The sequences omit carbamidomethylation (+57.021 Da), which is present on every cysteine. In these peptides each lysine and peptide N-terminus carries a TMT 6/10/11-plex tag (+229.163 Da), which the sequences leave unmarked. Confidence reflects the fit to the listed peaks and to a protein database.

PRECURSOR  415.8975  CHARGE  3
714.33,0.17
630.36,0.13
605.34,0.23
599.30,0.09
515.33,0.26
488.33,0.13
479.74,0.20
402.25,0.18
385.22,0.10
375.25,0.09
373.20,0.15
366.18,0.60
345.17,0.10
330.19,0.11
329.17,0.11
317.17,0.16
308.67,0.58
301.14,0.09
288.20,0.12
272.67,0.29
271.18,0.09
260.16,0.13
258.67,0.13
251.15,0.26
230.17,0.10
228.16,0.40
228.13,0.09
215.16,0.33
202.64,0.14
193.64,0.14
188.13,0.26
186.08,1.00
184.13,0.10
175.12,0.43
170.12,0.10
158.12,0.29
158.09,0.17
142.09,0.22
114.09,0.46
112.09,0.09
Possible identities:
1. RDDDLNLR 99%
Modifications: only the fixed ones | Formula: C48[13C]4H89N16[15N]O18 | Calculated mass: 1244.6676 Da | Mass error: +2.5 ppm | Matched intensity: 45% | Backbone bonds with an ion: 7 of 7 | Stretches of unproven order: none
Marked peaks: Imm-R-NH3 (112.09), y1-NH3 (158.09), y1 (175.12), b1++ (193.64), internal-LN (228.13), tag ion (230.17), b2++ (251.15), y2-NH3 (271.18), y2 (288.20), b3++ (308.67), b4++ (366.18), y6++ (373.20), y3-NH3 (385.22), y3 (402.25), b6++ (479.74), y4 (515.33), b3-NH3 (599.30), y5 (630.36), b4-NH3 (714.33)

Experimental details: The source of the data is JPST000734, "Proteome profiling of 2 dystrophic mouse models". The sample was obtained from Mus musculus. Recorded for this sample: strain: C57BL/6 background; material: tibialis anterior muscle; health: mixed: healthy and Duchenne muscular dystrophy models; time: 16 weeks of age; multiplexed genotypes: wild type, mdx, mdx52 (3 mice each); fraction: IEF fraction 35. For digestion, trypsin was used. Note that the data were acquired on Q Exactive with HCD fragmentation.